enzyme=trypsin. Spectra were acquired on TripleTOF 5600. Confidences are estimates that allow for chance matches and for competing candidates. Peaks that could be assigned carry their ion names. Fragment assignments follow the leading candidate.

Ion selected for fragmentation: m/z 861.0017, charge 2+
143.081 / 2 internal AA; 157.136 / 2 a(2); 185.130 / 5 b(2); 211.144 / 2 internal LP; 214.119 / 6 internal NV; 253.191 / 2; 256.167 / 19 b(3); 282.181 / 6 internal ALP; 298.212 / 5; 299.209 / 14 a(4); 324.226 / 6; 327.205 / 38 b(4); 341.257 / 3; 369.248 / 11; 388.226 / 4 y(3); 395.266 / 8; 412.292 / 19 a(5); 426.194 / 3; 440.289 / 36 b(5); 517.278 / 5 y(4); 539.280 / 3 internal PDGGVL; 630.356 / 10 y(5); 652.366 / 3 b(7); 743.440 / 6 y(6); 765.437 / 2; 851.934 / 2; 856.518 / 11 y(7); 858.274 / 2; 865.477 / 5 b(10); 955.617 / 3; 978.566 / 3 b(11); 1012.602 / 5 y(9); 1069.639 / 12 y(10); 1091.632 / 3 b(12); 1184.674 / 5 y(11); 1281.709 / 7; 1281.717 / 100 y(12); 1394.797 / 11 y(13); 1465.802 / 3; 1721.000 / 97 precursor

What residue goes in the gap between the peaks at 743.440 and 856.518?
A residue mass of 113.084, that of leucine or isoleucine (L/I), matches the observed gap of 113.078.

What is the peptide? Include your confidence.
LAAALPDGGVLLLENVR
Match probability: 99%

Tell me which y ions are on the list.
y3, y4, y5, y6, y7, y9, y10, y11, y12 and y13.

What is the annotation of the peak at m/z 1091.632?
The ion at m/z 1091.632 is b(12), corresponding to the first 12 residues (LAAALPDGGVLL), charge 1+.

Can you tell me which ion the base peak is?
The ion at m/z 1281.717 is y(12), corresponding to the last 12 residues (PDGGVLLLENVR), charge 1+.

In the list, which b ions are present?
b2, b3, b4, b5, b7, b10, b11 and b12.